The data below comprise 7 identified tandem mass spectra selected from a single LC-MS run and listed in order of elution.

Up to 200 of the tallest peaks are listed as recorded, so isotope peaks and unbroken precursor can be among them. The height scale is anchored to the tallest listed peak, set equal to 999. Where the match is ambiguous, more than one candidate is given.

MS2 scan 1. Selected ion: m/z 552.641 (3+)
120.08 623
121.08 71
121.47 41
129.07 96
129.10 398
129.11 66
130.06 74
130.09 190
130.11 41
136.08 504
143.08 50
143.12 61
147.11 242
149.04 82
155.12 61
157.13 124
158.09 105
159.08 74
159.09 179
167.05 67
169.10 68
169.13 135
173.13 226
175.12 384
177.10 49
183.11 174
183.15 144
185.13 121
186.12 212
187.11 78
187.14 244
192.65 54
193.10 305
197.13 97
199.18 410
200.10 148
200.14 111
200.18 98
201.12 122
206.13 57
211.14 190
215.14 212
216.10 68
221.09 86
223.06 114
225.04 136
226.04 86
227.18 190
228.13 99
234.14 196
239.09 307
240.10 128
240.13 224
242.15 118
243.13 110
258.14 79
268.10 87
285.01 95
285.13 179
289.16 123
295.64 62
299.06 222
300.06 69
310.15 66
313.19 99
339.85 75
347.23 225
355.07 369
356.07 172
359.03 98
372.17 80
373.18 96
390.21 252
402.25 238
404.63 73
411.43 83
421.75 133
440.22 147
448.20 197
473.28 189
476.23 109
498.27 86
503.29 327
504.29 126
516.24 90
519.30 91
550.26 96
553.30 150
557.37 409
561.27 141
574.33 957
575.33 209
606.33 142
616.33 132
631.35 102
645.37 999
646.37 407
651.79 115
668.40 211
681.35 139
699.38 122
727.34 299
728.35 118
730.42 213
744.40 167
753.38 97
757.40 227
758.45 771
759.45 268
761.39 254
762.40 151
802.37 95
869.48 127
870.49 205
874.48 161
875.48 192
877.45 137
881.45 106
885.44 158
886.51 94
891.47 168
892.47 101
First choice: EKAELQAQLAALNTR [0.99]
Matched intensity: 28% | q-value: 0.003 | Measured neutral mass: 1654.901 Da | Order taken from the database: E1-K2, A3-A7, N13-T14
Fragment matches: 158.09 y(1)-NH3 | 175.12 y(1) | 240.13 b(2)-H2O | 258.14 b(2) | 313.19 internal LQA | 373.18 y(3)-NH3 | 390.21 y(3) | 440.22 b(4)-H2O | 503.29 y(4) | 504.29 y(4) isotope | 574.33 y(5) | 575.33 y(5) isotope | 645.37 y(6) | 646.37 y(6) isotope | 681.35 b(6)-H2O | 753.38 b(7)-NH3 | 758.45 y(7) | 759.45 y(7) isotope | 869.48 y(8)-NH3 | 886.51 y(8)

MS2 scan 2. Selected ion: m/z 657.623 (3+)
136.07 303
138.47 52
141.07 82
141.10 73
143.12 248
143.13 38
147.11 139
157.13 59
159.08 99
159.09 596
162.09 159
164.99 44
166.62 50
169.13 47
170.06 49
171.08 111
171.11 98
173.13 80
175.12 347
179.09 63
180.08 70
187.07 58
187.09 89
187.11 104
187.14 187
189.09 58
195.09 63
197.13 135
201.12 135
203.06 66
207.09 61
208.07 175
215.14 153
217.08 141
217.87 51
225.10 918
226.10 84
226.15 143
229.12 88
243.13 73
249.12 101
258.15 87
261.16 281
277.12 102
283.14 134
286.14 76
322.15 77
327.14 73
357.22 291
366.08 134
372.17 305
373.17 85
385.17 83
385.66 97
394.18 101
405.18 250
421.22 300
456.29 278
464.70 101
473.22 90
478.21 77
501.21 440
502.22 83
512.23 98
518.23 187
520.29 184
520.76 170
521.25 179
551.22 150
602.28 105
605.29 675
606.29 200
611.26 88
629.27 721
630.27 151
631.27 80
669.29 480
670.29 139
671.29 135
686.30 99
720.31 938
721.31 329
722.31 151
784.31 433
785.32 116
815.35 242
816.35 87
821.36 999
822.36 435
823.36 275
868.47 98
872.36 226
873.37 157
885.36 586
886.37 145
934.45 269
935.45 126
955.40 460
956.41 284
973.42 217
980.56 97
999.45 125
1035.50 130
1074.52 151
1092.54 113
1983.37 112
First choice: SHFEQWGTLTDC[+45.9877]VVM[+15.9949]R [0.90]
Measured neutral mass: 1969.847 Da
Fragment matches: 159.09 immonium W | 175.12 y(1) | 207.09 b(2)-H2O | 225.10 b(2) | 226.10 b(2) isotope | 258.15 y(2)-CH4SO | 322.15 y(2) | 357.22 y(3)-CH4SO | 366.08 internal TDC[+45.9877] | 372.17 b(3) | 373.17 b(3) isotope | 405.18 internal FEQ | 421.22 y(3) | 456.29 y(4)-CH4SO | 478.21 b(8)-H2O^2 | 501.21 b(4) | 520.29 y(4) | 605.29 y(5)-CH4SO | 606.29 y(5)-CH4SO isotope | 611.26 b(5)-H2O | 629.27 b(5) | 630.27 b(5) isotope | 669.29 y(5) | 670.29 y(5) isotope | 720.31 y(6)-CH4SO | 721.31 y(6)-CH4SO isotope | 722.31 y(6)-CH4SO 2nd isotope | 784.31 y(6) | 785.32 y(6) isotope | 815.35 b(6) | 816.35 b(6) isotope | 821.36 y(7)-CH4SO | 822.36 y(7)-CH4SO isotope | 823.36 y(7)-CH4SO 2nd isotope | 872.36 b(7) | 873.37 b(7) isotope | 885.36 y(7) | 886.37 y(7) isotope | 934.45 y(8)-CH4SO | 935.45 y(8)-CH4SO isotope | 955.40 b(8)-H2O | 956.41 b(8)-H2O isotope | 973.42 b(8) | 1035.50 y(9)-CH4SO

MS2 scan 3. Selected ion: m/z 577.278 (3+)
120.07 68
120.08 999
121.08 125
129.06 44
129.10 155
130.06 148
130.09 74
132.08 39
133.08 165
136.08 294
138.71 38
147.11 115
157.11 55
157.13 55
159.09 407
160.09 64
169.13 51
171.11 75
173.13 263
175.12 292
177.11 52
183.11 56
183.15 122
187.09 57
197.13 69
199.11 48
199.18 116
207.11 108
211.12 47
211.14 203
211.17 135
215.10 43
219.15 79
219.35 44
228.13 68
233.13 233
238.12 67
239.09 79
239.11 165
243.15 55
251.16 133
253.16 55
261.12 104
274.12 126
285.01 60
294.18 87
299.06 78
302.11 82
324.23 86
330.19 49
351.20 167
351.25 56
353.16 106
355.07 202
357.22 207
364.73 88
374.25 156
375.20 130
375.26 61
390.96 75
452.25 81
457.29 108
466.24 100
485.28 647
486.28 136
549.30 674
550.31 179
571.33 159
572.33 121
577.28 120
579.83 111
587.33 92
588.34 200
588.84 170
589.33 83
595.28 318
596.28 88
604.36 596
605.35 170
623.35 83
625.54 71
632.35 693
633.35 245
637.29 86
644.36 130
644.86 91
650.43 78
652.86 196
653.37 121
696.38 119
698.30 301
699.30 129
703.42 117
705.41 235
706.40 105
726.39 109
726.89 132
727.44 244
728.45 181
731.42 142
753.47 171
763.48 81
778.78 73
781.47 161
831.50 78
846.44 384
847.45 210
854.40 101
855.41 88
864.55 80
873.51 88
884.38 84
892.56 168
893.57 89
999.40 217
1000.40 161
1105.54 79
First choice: RSIQFVDWC[+45.9877]PTGFK [0.90]
Measured neutral mass: 1728.812 Da
Fragment matches: 120.08 immonium F | 121.08 immonium F isotope | 129.10 y(1)-H2O | 130.09 y(1)-NH3 | 147.11 y(1) | 159.09 immonium W | 160.09 immonium W isotope | 243.15 b(4)^2 | 294.18 y(2) | 351.20 y(3) | 357.22 b(3) | 375.20 internal QFV | 452.25 y(4) | 457.29 a(4) | 485.28 b(4) | 486.28 b(4) isotope | 549.30 y(5) | 550.31 y(5) isotope | 577.28 precursor^3 | 604.36 a(5) | 632.35 b(5) | 633.35 b(5) isotope | 698.30 y(6) | 699.30 y(6) isotope | 703.42 a(6) | 731.42 b(6) | 846.44 b(7) | 847.45 b(7) isotope | 884.38 y(7) | 999.40 y(8) | 1000.40 y(8) isotope

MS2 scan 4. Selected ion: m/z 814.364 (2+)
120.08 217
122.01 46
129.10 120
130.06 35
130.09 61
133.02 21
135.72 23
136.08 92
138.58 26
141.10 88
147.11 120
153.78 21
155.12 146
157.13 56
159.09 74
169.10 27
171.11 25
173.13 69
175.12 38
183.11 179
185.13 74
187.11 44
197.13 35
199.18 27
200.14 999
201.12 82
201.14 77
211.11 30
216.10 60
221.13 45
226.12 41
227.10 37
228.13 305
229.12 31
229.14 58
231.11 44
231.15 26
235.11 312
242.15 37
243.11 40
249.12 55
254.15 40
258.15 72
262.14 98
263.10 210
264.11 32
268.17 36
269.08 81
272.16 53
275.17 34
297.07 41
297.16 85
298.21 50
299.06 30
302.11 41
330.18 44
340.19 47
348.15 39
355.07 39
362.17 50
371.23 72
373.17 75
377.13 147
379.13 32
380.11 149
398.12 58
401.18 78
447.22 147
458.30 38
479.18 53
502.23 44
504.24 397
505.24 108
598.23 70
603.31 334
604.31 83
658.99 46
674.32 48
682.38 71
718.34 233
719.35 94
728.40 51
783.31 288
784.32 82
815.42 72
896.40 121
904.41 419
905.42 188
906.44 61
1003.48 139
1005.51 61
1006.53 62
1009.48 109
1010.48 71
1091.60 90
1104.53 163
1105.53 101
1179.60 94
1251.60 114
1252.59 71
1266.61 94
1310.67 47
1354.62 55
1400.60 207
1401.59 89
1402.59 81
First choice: NIC[+45.9877]FTVWDVGGQDK [0.90]
Measured neutral mass: 1626.713 Da
Fragment matches: 120.08 immonium F | 129.10 y(1)-H2O | 130.09 y(1)-NH3 | 147.11 y(1) | 159.09 immonium W | 173.13 internal TV-CO | 183.11 internal TV-H2O | 200.14 a(2) | 201.12 internal TV | 201.14 a(2) isotope | 211.11 b(2)-NH3 | 221.13 internal FT-CO | 228.13 b(2) | 229.14 b(2) isotope | 231.11 internal FT-H2O | 243.11 internal GGQ | 249.12 internal FT | 262.14 y(2) | 269.08 internal C[+45.9877]F-CO | 297.07 internal C[+45.9877]F | 302.11 internal WD | 373.17 y(3)-NH3 | 377.13 b(3) | 380.11 internal C[+45.9877]FT-H2O | 398.12 internal C[+45.9877]FT | 401.18 internal VWD | 447.22 y(4) | 502.23 internal TVWD | 504.24 y(5) | 505.24 y(5) isotope | 603.31 y(6) | 718.34 y(7) | 904.41 y(8) | 905.42 y(8) isotope | 1003.48 y(9) | 1104.53 y(10) | 1105.53 y(10) isotope | 1251.60 y(11) | 1400.60 y(12)

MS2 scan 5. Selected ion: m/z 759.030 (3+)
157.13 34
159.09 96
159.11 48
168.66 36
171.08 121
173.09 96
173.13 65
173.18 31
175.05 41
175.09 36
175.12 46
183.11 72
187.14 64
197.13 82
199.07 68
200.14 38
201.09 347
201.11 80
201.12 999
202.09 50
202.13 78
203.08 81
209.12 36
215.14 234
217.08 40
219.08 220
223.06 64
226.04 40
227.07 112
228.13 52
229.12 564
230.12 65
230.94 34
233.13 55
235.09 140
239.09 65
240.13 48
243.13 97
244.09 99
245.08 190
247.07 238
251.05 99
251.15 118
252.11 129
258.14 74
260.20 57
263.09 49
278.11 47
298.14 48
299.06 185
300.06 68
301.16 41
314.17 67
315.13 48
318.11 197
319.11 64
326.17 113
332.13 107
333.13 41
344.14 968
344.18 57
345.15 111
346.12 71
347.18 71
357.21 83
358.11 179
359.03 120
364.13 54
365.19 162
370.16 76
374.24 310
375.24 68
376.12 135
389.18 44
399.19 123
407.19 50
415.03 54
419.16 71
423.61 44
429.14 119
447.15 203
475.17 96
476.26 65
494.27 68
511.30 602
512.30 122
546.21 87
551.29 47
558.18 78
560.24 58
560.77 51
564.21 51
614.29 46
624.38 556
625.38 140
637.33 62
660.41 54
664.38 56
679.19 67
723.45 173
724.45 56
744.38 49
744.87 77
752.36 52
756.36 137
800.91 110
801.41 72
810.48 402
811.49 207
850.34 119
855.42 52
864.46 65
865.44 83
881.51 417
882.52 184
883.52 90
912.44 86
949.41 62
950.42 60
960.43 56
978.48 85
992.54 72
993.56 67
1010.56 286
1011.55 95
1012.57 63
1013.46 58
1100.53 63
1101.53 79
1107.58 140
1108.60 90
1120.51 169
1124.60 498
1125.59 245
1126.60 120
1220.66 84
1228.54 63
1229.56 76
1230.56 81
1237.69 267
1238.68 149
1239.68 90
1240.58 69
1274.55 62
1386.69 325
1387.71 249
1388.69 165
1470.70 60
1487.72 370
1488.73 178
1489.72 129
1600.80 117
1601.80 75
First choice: VEDMAELTC[+45.9877]LNEASVLHNLK [0.90]
Measured neutral mass: 2274.068 Da
Fragment matches: 173.09 internal AE-CO | 175.09 internal MA-CO | 187.14 internal LT-CO | 197.13 internal LT-H2O | 200.14 internal LN-CO | 201.09 internal AE | 201.12 a(2) | 202.09 internal AE isotope | 202.13 a(2) isotope | 203.08 internal MA | 215.14 internal LT | 217.08 internal ED-CO | 219.08 internal DM-CO | 223.06 internal TC[+45.9877]-CO | 227.07 internal ED-H2O | 228.13 internal LN | 229.12 b(2) | 230.12 b(2) isotope | 235.09 internal C[+45.9877]L-CO | 240.13 internal ASV-H2O | 243.13 internal EL | 244.09 internal NE | 245.08 internal ED | 247.07 internal DM | 251.05 internal TC[+45.9877] | 251.15 internal LH | 252.11 internal HN | 258.14 internal ASV | 260.20 y(2) | 263.09 internal C[+45.9877]L | 314.17 internal AEL | 315.13 internal NEA | 318.11 internal DMA | 319.11 internal DMA isotope | 326.17 internal ELT-H2O | 332.13 internal MAE | 333.13 internal MAE isotope | 344.14 b(3) | 344.18 internal ELT | 345.15 b(3) isotope | 346.12 internal LTC[+45.9877]-H2O | 357.21 y(3)-NH3 | 358.11 internal EDM-H2O | 364.13 internal LTC[+45.9877] | 365.19 internal LHN | 374.24 y(3) | 375.24 y(3) isotope | 376.12 internal EDM | 494.27 y(4)-NH3 | 511.30 y(4) | 512.30 y(4) isotope | 624.38 y(5) | 625.38 y(5) isotope | 723.45 y(6) | 724.45 y(6) isotope | 744.38 y(13)^2 | 800.91 y(14)^2 | 801.41 y(14)^2 isotope | 810.48 y(7) | 811.49 y(7) isotope | 865.44 y(15)^2 | 881.51 y(8) | 882.52 y(8) isotope | 883.52 y(8) 2nd isotope | 992.54 y(9)-H2O | 1010.56 y(9) | 1107.58 y(10)-NH3 | 1124.60 y(10) | 1220.66 y(11)-NH3 | 1237.69 y(11) | 1238.68 y(11) isotope | 1239.68 y(11) 2nd isotope | 1386.69 y(12) | 1470.70 y(13)-NH3 | 1487.72 y(13) | 1488.73 y(13) isotope | 1489.72 y(13) 2nd isotope | 1600.80 y(14) | 1601.80 y(14) isotope

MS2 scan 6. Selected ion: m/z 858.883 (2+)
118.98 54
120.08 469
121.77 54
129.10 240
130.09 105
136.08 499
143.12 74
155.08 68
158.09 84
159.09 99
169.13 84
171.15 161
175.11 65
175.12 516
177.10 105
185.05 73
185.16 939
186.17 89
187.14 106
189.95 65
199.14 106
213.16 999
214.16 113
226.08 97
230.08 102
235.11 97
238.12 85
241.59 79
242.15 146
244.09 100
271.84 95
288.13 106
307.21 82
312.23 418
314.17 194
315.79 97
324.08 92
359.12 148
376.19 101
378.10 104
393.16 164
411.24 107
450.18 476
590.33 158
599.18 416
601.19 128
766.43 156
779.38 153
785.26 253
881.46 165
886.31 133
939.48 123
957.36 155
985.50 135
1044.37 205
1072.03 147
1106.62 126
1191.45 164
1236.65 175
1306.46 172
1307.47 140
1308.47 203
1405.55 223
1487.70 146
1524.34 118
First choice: LVVVDFSATWC[+45.9877]GPC[+45.9877]K [0.90]
Measured neutral mass: 1715.751 Da
Fragment matches: 120.08 immonium F | 129.10 y(1)-H2O | 130.09 y(1)-NH3 | 155.08 internal GP | 159.09 immonium W | 171.15 internal VV-CO | 185.16 a(2) | 186.17 a(2) isotope | 199.14 internal VV | 213.16 b(2) | 214.16 b(2) isotope | 235.11 internal FS | 288.13 internal TW | 312.23 b(3) | 314.17 internal VVD | 393.16 y(3) | 450.18 y(4) | 599.18 y(5) | 785.26 y(6) | 886.31 y(7) | 957.36 y(8) | 1044.37 y(9) | 1191.45 y(10) | 1306.46 y(11) | 1307.47 y(11) isotope | 1308.47 y(11) 2nd isotope | 1405.55 y(12)

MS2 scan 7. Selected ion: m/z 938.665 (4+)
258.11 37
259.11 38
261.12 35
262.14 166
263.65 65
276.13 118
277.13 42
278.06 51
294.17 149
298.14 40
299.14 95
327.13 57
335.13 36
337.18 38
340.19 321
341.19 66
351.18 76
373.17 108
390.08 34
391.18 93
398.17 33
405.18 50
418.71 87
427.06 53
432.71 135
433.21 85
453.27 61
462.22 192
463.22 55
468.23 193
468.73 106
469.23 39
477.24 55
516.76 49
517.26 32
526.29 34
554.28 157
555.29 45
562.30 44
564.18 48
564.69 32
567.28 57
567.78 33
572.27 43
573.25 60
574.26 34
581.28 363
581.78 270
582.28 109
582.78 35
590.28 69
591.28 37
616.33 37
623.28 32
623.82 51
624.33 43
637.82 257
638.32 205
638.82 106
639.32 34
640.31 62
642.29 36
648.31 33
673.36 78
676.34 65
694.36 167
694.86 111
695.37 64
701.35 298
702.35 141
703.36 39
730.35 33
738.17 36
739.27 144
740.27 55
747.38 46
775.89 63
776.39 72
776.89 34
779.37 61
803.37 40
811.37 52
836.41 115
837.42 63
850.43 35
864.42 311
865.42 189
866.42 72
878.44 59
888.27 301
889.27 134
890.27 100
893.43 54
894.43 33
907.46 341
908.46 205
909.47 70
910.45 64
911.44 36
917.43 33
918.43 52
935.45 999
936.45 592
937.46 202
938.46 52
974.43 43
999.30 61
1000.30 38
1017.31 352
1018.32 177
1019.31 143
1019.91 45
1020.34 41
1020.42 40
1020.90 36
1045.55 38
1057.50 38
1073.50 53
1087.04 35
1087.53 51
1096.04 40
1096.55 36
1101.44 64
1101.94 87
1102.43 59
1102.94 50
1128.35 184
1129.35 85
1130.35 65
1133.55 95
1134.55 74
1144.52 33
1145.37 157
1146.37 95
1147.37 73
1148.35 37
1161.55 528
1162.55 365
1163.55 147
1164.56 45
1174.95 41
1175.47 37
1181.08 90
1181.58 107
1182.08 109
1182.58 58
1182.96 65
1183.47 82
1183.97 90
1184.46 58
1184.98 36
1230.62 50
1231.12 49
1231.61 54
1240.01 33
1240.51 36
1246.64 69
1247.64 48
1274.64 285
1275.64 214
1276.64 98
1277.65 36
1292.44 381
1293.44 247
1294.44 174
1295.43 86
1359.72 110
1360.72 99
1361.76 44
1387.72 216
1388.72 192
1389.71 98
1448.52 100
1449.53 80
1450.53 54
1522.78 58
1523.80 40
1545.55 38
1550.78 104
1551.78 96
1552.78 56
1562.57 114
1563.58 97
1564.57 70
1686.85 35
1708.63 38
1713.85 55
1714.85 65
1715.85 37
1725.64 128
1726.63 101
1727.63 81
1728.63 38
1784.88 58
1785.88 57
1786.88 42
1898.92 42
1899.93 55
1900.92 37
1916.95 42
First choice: RHPYFYAPELLYYANKYNGVFQEC[+45.9877]C[+45.9877]QAEDK [0.90]
Measured neutral mass: 3750.631 Da
Fragment matches: 258.11 internal QE | 261.12 internal PY | 262.14 y(2) | 276.13 internal FQ | 277.13 internal FQ isotope | 278.06 internal C[+45.9877]Q | 294.17 b(2) | 298.14 internal APE | 299.14 internal YY-CO | 327.13 internal YY | 335.13 internal YNG | 340.19 internal PEL | 341.19 internal PEL isotope | 351.18 b(5)^2 | 373.17 y(3)-H2O | 391.18 y(3) | 398.17 internal YYA | 405.18 internal FQE | 427.06 internal C[+45.9877]C[+45.9877]Q | 432.71 b(6)^2 | 433.21 b(6)^2 isotope | 453.27 internal PELL | 462.22 y(4) | 463.22 y(4) isotope | 468.23 b(7)^2 | 468.73 b(7)^2 isotope | 469.23 b(7)^2 2nd isotope | 477.24 internal YANK | 516.76 b(8)^2 | 517.26 b(8)^2 isotope | 526.29 a(4) | 554.28 b(4) | 564.18 y(9)-H2O^2 | 564.69 y(9)-H2O^2 isotope | 572.27 y(5)-H2O | 573.25 y(5)-NH3 | 574.26 y(5)-NH3 isotope | 581.28 b(9)^2 | 581.78 b(9)^2 isotope | 582.28 b(9)^2 2nd isotope | 582.78 b(9)^2 3rd isotope | 590.28 y(5) | 591.28 y(5) isotope | 616.33 internal PELLY | 637.82 b(10)^2 | 638.32 b(10)^2 isotope | 638.82 b(10)^2 2nd isotope | 639.32 b(10)^2 3rd isotope | 642.29 internal PYFYA | 673.36 a(5) | 676.34 b(16)^3 | 694.36 b(11)^2 | 694.86 b(11)^2 isotope | 695.37 b(11)^2 2nd isotope | 701.35 b(5) | 702.35 b(5) isotope | 703.36 b(5) 2nd isotope | 739.27 y(6) | 740.27 y(6) isotope | 775.89 b(12)^2 | 776.39 b(12)^2 isotope | 776.89 b(12)^2 2nd isotope | 864.42 b(6) | 865.42 b(6) isotope | 866.42 b(6) 2nd isotope | 888.27 y(7) | 889.27 y(7) isotope | 890.27 y(7) 2nd isotope | 907.46 a(7) | 908.46 a(7) isotope | 909.47 a(7) 2nd isotope | 918.43 b(7)-NH3 | 935.45 b(7) | 936.45 b(7) isotope | 937.46 b(7) 2nd isotope | 938.46 b(7) 3rd isotope | 999.30 y(8)-H2O | 1000.30 y(8)-H2O isotope | 1017.31 y(8) | 1018.32 y(8) isotope | 1019.31 y(8) 2nd isotope | 1019.91 y(17)^2 | 1101.44 y(18)^2 | 1101.94 y(18)^2 isotope | 1102.43 y(18)^2 2nd isotope | 1102.94 y(18)^2 3rd isotope | 1128.35 y(9)-NH3 | 1129.35 y(9)-NH3 isotope | 1130.35 y(9)-NH3 2nd isotope | 1133.55 a(9) | 1134.55 a(9) isotope | 1144.52 b(9)-NH3 | 1145.37 y(9) | 1146.37 y(9) isotope | 1147.37 y(9) 2nd isotope | 1161.55 b(9) | 1162.55 b(9) isotope | 1163.55 b(9) 2nd isotope | 1164.56 b(9) 3rd isotope | 1181.08 b(19)^2 | 1181.58 b(19)^2 isotope | 1182.08 b(19)^2 2nd isotope | 1182.58 b(19)^2 3rd isotope | 1230.62 b(20)^2 | 1231.12 b(20)^2 isotope | 1231.61 b(20)^2 2nd isotope | 1246.64 a(10) | 1247.64 a(10) isotope | 1274.64 b(10) | 1275.64 b(10) isotope | 1276.64 b(10) 2nd isotope | 1277.65 b(10) 3rd isotope | 1292.44 y(10) | 1293.44 y(10) isotope | 1294.44 y(10) 2nd isotope | 1295.43 y(10) 3rd isotope | 1359.72 a(11) | 1360.72 a(11) isotope | 1387.72 b(11) | 1388.72 b(11) isotope | 1389.71 b(11) 2nd isotope | 1448.52 y(12) | 1449.53 y(12) isotope | 1450.53 y(12) 2nd isotope | 1522.78 a(12) | 1545.55 y(13)-NH3 | 1550.78 b(12) | 1551.78 b(12) isotope | 1552.78 b(12) 2nd isotope | 1562.57 y(13) | 1563.58 y(13) isotope | 1564.57 y(13) 2nd isotope | 1708.63 y(14)-NH3 | 1713.85 b(13) | 1714.85 b(13) isotope | 1715.85 b(13) 2nd isotope | 1725.64 y(14) | 1726.63 y(14) isotope | 1727.63 y(14) 2nd isotope | 1728.63 y(14) 3rd isotope | 1784.88 b(14) | 1785.88 b(14) isotope | 1786.88 b(14) 2nd isotope | 1898.92 b(15) | 1899.93 b(15) isotope | 1900.92 b(15) 2nd isotope

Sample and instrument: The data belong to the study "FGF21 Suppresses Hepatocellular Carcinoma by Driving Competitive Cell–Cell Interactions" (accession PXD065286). Biological source: Canis lupus familiaris. MDCK cells with Tet-induced Scrib shRNA, biotin-switch assay, S-nitrosylated cysteines labelled with iodoTMT, anti-FLAG immunoprecipitation of ASK1, tryptic digestion, LC-MS/MS on Q Exactive. Recorded for this sample: strain: MDCK; material: cells; genotype: FLAG-tagged ASK1 stable expression with tetracycline-inducible Scrib shRNA; extract: biotin switch, anti-FLAG immunoprecipitation of ASK1, trypsin digest. Digestion: trypsin. What were the spectra measured on? Q Exactive.